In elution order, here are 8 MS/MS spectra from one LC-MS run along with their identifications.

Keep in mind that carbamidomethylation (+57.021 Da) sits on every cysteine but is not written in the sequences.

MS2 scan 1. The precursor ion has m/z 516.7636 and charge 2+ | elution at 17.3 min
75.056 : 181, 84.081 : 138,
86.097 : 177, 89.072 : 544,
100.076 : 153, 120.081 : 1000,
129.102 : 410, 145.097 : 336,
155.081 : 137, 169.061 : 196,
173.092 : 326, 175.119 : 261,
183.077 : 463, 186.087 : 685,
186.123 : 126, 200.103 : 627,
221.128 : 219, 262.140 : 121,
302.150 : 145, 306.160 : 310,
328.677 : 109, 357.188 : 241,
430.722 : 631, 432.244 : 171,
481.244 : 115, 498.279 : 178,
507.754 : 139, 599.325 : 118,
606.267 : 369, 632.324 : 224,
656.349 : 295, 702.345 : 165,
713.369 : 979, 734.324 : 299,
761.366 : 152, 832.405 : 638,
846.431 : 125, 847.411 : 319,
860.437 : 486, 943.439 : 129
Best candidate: ATFGGTSHVR (confidence 0.99)
Ion assignments:
75.056 : 181 <unassigned>, 84.081 : 138 <unassigned>,
86.097 : 177 <unassigned>, 89.072 : 544 <unassigned>,
100.076 : 153 <unassigned>, 120.081 : 1000 <imm(F)>,
129.102 : 410 <unassigned>, 145.097 : 336 <a2>,
155.081 : 137 <b2-H2O>, 169.061 : 196 <unassigned>,
173.092 : 326 <b2>, 175.119 : 261 <y1>,
183.077 : 463 <unassigned>, 186.087 : 685 <unassigned>,
186.123 : 126 <unassigned>, 200.103 : 627 <unassigned>,
221.128 : 219 <unassigned>, 262.140 : 121 <unassigned>,
302.150 : 145 <b3-H2O>, 306.160 : 310 <unassigned>,
328.677 : 109 <y6²⁺>, 357.188 : 241 <y7²⁺>,
430.722 : 631 <y8²⁺>, 432.244 : 171 <unassigned>,
481.244 : 115 <y9²⁺>, 498.279 : 178 <y4>,
507.754 : 139 <prec-H2O²⁺>, 599.325 : 118 <y5>,
606.267 : 369 <unassigned>, 632.324 : 224 <unassigned>,
656.349 : 295 <y6>, 702.345 : 165 <unassigned>,
713.369 : 979 <y7>, 734.324 : 299 <unassigned>,
761.366 : 152 <unassigned>, 832.405 : 638 <unassigned>,
846.431 : 125 <unassigned>, 847.411 : 319 <unassigned>,
860.437 : 486 <y8>, 943.439 : 129 <unassigned>
Likely co-fragmented peptide: AQAEAEGLDK (2+, m/z 516.25): b2 200.103, y2 262.140, y4 432.244, y6 632.324, y7 761.366, y8 832.405

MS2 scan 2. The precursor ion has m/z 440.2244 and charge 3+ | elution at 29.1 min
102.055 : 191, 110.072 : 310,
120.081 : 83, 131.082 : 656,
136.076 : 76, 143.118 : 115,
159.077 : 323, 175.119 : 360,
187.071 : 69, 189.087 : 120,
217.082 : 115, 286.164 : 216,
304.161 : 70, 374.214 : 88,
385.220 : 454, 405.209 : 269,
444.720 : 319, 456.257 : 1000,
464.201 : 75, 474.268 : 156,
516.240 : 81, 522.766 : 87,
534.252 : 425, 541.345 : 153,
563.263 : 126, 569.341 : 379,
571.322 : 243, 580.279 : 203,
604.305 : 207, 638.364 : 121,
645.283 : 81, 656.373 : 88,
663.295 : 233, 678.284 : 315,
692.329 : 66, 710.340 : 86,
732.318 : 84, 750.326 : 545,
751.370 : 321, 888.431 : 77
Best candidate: RLDAISEETER (confidence 0.99)
Ion assignments:
102.055 : 191 <imm(E)>, 110.072 : 310 <unassigned>,
120.081 : 83 <unassigned>, 131.082 : 656 <unassigned>,
136.076 : 76 <unassigned>, 143.118 : 115 <unassigned>,
159.077 : 323 <DA-CO internal>, 175.119 : 360 <y1>,
187.071 : 69 <DA internal>, 189.087 : 120 <SE-CO internal>,
217.082 : 115 <SE internal>, 286.164 : 216 <unassigned>,
304.161 : 70 <y2>, 374.214 : 88 <unassigned>,
385.220 : 454 <b3>, 405.209 : 269 <y3>,
444.720 : 319 <unassigned>, 456.257 : 1000 <b4>,
464.201 : 75 <unassigned>, 474.268 : 156 <unassigned>,
516.240 : 81 <y4-H2O>, 522.766 : 87 <unassigned>,
534.252 : 425 <y4>, 541.345 : 153 <a5>,
563.263 : 126 <unassigned>, 569.341 : 379 <b5>,
571.322 : 243 <unassigned>, 580.279 : 203 <unassigned>,
604.305 : 207 <unassigned>, 638.364 : 121 <b6-H2O>,
645.283 : 81 <y5-H2O>, 656.373 : 88 <b6>,
663.295 : 233 <y5>, 678.284 : 315 <unassigned>,
692.329 : 66 <unassigned>, 710.340 : 86 <unassigned>,
732.318 : 84 <y6-H2O>, 750.326 : 545 <y6>,
751.370 : 321 <unassigned>, 888.431 : 77 <unassigned>

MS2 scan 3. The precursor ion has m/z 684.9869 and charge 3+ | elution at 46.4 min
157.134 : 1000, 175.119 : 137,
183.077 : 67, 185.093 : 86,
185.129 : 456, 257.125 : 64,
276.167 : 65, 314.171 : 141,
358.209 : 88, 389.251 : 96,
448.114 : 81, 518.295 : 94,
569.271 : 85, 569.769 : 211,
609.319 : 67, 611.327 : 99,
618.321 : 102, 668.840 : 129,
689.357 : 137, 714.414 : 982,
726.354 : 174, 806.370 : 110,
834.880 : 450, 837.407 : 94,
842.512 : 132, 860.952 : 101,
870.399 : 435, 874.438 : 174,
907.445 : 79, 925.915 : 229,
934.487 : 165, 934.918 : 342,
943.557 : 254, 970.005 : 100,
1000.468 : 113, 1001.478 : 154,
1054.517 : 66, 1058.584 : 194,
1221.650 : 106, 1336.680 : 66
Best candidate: AIEAGCDDYDTKPVEITR (confidence 0.99)
Ion assignments:
157.134 : 1000 <a2>, 175.119 : 137 <y1>,
183.077 : 67 <unassigned>, 185.093 : 86 <unassigned>,
185.129 : 456 <b2>, 257.125 : 64 <unassigned>,
276.167 : 65 <y2>, 314.171 : 141 <b3>,
358.209 : 88 <unassigned>, 389.251 : 96 <y3>,
448.114 : 81 <GCDD internal>, 518.295 : 94 <y4>,
569.271 : 85 <unassigned>, 569.769 : 211 <unassigned>,
609.319 : 67 <unassigned>, 611.327 : 99 <y10²⁺>,
618.321 : 102 <unassigned>, 668.840 : 129 <y11²⁺>,
689.357 : 137 <unassigned>, 714.414 : 982 <y6>,
726.354 : 174 <y12²⁺>, 806.370 : 110 <y13²⁺>,
834.880 : 450 <y14²⁺>, 837.407 : 94 <unassigned>,
842.512 : 132 <y7>, 860.952 : 101 <unassigned>,
870.399 : 435 <y15²⁺>, 874.438 : 174 <unassigned>,
907.445 : 79 <unassigned>, 925.915 : 229 <y16-H2O²⁺>,
934.487 : 165 <unassigned>, 934.918 : 342 <y16²⁺>,
943.557 : 254 <y8>, 970.005 : 100 <unassigned>,
1000.468 : 113 <unassigned>, 1001.478 : 154 <unassigned>,
1054.517 : 66 <unassigned>, 1058.584 : 194 <y9>,
1221.650 : 106 <y10>, 1336.680 : 66 <y11>

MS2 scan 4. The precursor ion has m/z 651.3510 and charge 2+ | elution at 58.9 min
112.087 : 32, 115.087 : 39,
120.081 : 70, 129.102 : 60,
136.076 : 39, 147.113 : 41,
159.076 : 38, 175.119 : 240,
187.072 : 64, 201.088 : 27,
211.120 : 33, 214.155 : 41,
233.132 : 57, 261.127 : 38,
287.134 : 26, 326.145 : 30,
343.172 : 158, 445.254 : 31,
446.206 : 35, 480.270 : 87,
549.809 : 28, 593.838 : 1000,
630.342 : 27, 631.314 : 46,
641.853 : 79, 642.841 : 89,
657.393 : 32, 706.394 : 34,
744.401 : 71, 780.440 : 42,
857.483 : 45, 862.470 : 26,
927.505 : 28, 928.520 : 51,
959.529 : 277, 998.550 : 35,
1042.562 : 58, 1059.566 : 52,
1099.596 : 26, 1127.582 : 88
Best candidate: DARPGVLAFAER (confidence 0.99)
Ion assignments:
112.087 : 32 <imm(R-NH3)>, 115.087 : 39 <unassigned>,
120.081 : 70 <imm(F)>, 129.102 : 60 <unassigned>,
136.076 : 39 <unassigned>, 147.113 : 41 <unassigned>,
159.076 : 38 <a2>, 175.119 : 240 <y1>,
187.072 : 64 <b2>, 201.088 : 27 <AE internal>,
211.120 : 33 <unassigned>, 214.155 : 41 <unassigned>,
233.132 : 57 <unassigned>, 261.127 : 38 <unassigned>,
287.134 : 26 <y2-NH3>, 326.145 : 30 <b3-NH3>,
343.172 : 158 <b3>, 445.254 : 31 <unassigned>,
446.206 : 35 <unassigned>, 480.270 : 87 <y9²⁺>,
549.809 : 28 <y10-NH3²⁺>, 593.838 : 1000 <y11²⁺>,
630.342 : 27 <unassigned>, 631.314 : 46 <unassigned>,
641.853 : 79 <unassigned>, 642.841 : 89 <prec-NH3²⁺>,
657.393 : 32 <unassigned>, 706.394 : 34 <y6>,
744.401 : 71 <unassigned>, 780.440 : 42 <b8>,
857.483 : 45 <unassigned>, 862.470 : 26 <y8>,
927.505 : 28 <b9>, 928.520 : 51 <unassigned>,
959.529 : 277 <y9>, 998.550 : 35 <b10>,
1042.562 : 58 <unassigned>, 1059.566 : 52 <unassigned>,
1099.596 : 26 <a11>, 1127.582 : 88 <b11>
Likely co-fragmented peptide: M(ox)LNALIADAQAR (2+, m/z 651.84): b2 261.127, y4 445.254, b4 446.206, y6 631.314, y7 744.401, y8 857.483, y9 928.520, y10 1042.562

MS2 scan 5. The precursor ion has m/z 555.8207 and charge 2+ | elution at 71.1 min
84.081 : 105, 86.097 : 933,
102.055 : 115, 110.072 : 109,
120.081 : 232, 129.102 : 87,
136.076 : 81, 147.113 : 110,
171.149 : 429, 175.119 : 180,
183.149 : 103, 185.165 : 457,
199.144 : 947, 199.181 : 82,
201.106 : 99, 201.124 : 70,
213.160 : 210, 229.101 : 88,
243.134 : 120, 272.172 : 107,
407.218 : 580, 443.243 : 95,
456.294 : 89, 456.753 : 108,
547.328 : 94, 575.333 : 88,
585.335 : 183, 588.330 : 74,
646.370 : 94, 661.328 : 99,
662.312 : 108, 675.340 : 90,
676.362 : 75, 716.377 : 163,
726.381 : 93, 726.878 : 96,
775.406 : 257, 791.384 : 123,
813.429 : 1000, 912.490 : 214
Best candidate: VVVPMEALPR (confidence 0.99)
Ion assignments:
84.081 : 105 <unassigned>, 86.097 : 933 <imm(L/I)>,
102.055 : 115 <imm(E)>, 110.072 : 109 <unassigned>,
120.081 : 232 <unassigned>, 129.102 : 87 <unassigned>,
136.076 : 81 <unassigned>, 147.113 : 110 <unassigned>,
171.149 : 429 <a2>, 175.119 : 180 <y1>,
183.149 : 103 <unassigned>, 185.165 : 457 <unassigned>,
199.144 : 947 <b2>, 199.181 : 82 <unassigned>,
201.106 : 99 <PM-CO internal>, 201.124 : 70 <unassigned>,
213.160 : 210 <unassigned>, 229.101 : 88 <PM internal>,
243.134 : 120 <unassigned>, 272.172 : 107 <y2>,
407.218 : 580 <y7²⁺>, 443.243 : 95 <unassigned>,
456.294 : 89 <y4>, 456.753 : 108 <y8²⁺>,
547.328 : 94 <unassigned>, 575.333 : 88 <unassigned>,
585.335 : 183 <y5>, 588.330 : 74 <unassigned>,
646.370 : 94 <unassigned>, 661.328 : 99 <unassigned>,
662.312 : 108 <unassigned>, 675.340 : 90 <unassigned>,
676.362 : 75 <unassigned>, 716.377 : 163 <y6>,
726.381 : 93 <b7>, 726.878 : 96 <unassigned>,
775.406 : 257 <unassigned>, 791.384 : 123 <unassigned>,
813.429 : 1000 <y7>, 912.490 : 214 <y8>

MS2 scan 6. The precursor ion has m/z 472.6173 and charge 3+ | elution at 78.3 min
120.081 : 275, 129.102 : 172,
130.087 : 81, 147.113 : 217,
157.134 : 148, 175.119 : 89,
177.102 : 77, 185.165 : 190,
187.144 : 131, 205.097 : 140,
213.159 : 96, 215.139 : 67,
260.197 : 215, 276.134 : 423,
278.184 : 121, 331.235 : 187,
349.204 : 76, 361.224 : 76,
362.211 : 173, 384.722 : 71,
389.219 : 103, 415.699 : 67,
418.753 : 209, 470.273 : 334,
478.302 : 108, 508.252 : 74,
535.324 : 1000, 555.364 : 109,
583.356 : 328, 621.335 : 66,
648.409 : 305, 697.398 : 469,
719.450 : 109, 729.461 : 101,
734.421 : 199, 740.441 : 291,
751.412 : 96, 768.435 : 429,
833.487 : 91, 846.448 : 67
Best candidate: IREALNALGFALK (confidence 0.99)
Ion assignments:
120.081 : 275 <imm(F)>, 129.102 : 172 <y1-H2O>,
130.087 : 81 <y1-NH3>, 147.113 : 217 <y1>,
157.134 : 148 <unassigned>, 175.119 : 89 <unassigned>,
177.102 : 77 <GF-CO internal>, 185.165 : 190 <unassigned>,
187.144 : 131 <unassigned>, 205.097 : 140 <GF internal>,
213.159 : 96 <unassigned>, 215.139 : 67 <unassigned>,
260.197 : 215 <y2>, 276.134 : 423 <GFA internal>,
278.184 : 121 <unassigned>, 331.235 : 187 <y3>,
349.204 : 76 <b6²⁺>, 361.224 : 76 <unassigned>,
362.211 : 173 <unassigned>, 384.722 : 71 <b7²⁺>,
389.219 : 103 <ALGF internal>, 415.699 : 67 <unassigned>,
418.753 : 209 <unassigned>, 470.273 : 334 <b4>,
478.302 : 108 <y4>, 508.252 : 74 <unassigned>,
535.324 : 1000 <y5>, 555.364 : 109 <a5>,
583.356 : 328 <b5>, 621.335 : 66 <unassigned>,
648.409 : 305 <y6>, 697.398 : 469 <b6>,
719.450 : 109 <y7>, 729.461 : 101 <unassigned>,
734.421 : 199 <unassigned>, 740.441 : 291 <a7>,
751.412 : 96 <b7-NH3>, 768.435 : 429 <b7>,
833.487 : 91 <y8>, 846.448 : 67 <unassigned>

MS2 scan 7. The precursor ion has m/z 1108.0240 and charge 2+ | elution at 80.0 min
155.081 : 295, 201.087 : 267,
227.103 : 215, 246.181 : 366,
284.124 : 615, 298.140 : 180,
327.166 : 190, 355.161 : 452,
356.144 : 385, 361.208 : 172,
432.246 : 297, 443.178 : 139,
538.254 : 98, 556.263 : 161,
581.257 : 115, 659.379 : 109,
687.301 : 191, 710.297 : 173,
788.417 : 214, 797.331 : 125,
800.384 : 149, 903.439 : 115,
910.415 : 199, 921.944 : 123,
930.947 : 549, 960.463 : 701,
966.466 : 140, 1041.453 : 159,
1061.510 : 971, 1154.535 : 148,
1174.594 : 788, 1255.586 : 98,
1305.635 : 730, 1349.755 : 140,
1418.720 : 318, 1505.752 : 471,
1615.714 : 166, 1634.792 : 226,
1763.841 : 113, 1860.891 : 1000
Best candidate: GPEAPEESLMLTGDENIADVK (confidence 0.99)
Ion assignments:
155.081 : 295 <b2>, 201.087 : 267 <EA internal>,
227.103 : 215 <PE internal>, 246.181 : 366 <y2>,
284.124 : 615 <b3>, 298.140 : 180 <PEA internal>,
327.166 : 190 <a4>, 355.161 : 452 <b4>,
356.144 : 385 <PEE internal>, 361.208 : 172 <y3>,
432.246 : 297 <y4>, 443.178 : 139 <PEES internal>,
538.254 : 98 <unassigned>, 556.263 : 161 <PEESL internal>,
581.257 : 115 <b6>, 659.379 : 109 <y6>,
687.301 : 191 <PEESLM internal>, 710.297 : 173 <b7>,
788.417 : 214 <y7>, 797.331 : 125 <b8>,
800.384 : 149 <unassigned>, 903.439 : 115 <y8>,
910.415 : 199 <b9>, 921.944 : 123 <y17-H2O²⁺>,
930.947 : 549 <y17²⁺>, 960.463 : 701 <y9>,
966.466 : 140 <y18²⁺>, 1041.453 : 159 <b10>,
1061.510 : 971 <y10>, 1154.535 : 148 <b11>,
1174.594 : 788 <y11>, 1255.586 : 98 <b12>,
1305.635 : 730 <y12>, 1349.755 : 140 <unassigned>,
1418.720 : 318 <y13>, 1505.752 : 471 <y14>,
1615.714 : 166 <unassigned>, 1634.792 : 226 <y15>,
1763.841 : 113 <y16>, 1860.891 : 1000 <y17>

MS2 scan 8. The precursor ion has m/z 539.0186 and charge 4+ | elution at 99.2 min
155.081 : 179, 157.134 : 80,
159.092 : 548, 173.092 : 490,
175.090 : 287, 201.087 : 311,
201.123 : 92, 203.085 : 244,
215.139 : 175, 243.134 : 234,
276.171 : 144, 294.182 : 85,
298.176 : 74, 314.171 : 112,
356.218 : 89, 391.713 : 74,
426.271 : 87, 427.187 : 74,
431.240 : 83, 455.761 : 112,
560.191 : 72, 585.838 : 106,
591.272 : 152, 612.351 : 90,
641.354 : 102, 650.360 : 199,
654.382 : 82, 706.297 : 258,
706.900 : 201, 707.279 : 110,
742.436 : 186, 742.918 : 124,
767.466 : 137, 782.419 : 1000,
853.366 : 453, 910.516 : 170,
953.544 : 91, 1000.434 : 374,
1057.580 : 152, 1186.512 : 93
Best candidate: AELDIKPSLWFFDCHFK (confidence 0.99)
Ion assignments:
155.081 : 179 <unassigned>, 157.134 : 80 <unassigned>,
159.092 : 548 <imm(W)>, 173.092 : 490 <a2>,
175.090 : 287 <unassigned>, 201.087 : 311 <b2>,
201.123 : 92 <unassigned>, 203.085 : 244 <unassigned>,
215.139 : 175 <unassigned>, 243.134 : 234 <unassigned>,
276.171 : 144 <y2-H2O>, 294.182 : 85 <y2>,
298.176 : 74 <PSL internal>, 314.171 : 112 <b3>,
356.218 : 89 <unassigned>, 391.713 : 74 <unassigned>,
426.271 : 87 <IKPS internal>, 427.187 : 74 <y6²⁺>,
431.240 : 83 <y3>, 455.761 : 112 <unassigned>,
560.191 : 72 <FDCH internal>, 585.838 : 106 <unassigned>,
591.272 : 152 <y4>, 612.351 : 90 <unassigned>,
641.354 : 102 <unassigned>, 650.360 : 199 <unassigned>,
654.382 : 82 <unassigned>, 706.297 : 258 <y5>,
706.900 : 201 <unassigned>, 707.279 : 110 <unassigned>,
742.436 : 186 <unassigned>, 742.918 : 124 <unassigned>,
767.466 : 137 <unassigned>, 782.419 : 1000 <unassigned>,
853.366 : 453 <y6>, 910.516 : 170 <unassigned>,
953.544 : 91 <unassigned>, 1000.434 : 374 <y7>,
1057.580 : 152 <unassigned>, 1186.512 : 93 <y8>

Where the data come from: Material from Methylocystis hydrogenophila was analysed. Sample details: strain: SC2; material: cells. Enzyme: trypsin. Instrument: Q Exactive.